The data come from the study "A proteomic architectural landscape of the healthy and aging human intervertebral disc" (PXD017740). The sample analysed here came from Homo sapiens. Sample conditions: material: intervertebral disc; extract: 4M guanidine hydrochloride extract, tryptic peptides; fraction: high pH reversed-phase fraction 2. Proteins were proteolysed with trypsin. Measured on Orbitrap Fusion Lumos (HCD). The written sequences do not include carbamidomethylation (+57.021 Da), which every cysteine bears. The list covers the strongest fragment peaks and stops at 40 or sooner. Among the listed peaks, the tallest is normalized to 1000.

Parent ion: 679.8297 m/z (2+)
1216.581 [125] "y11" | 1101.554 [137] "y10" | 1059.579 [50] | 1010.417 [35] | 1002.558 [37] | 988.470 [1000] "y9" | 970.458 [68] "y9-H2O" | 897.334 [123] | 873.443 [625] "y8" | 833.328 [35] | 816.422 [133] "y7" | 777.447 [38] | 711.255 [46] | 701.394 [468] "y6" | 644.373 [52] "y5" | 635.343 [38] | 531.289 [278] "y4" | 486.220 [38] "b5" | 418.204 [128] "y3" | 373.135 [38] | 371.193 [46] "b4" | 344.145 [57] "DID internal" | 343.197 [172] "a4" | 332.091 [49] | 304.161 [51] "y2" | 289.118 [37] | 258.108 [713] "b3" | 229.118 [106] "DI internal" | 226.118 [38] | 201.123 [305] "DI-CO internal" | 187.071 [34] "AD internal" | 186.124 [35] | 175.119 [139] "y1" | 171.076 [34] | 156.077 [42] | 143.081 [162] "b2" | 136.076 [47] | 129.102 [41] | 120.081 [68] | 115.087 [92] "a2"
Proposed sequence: AADIDGDGILNER
Chance of being right: 99%
Modified residues: none
Chemical formula: C55H91N17O23
Calculated monoisotopic mass: 1357.6474 Da
Precursor mass error: -1.9 ppm
Matched intensity: 86%
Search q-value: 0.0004
Species: Homo sapiens
Specificity: one end was not made by the enzyme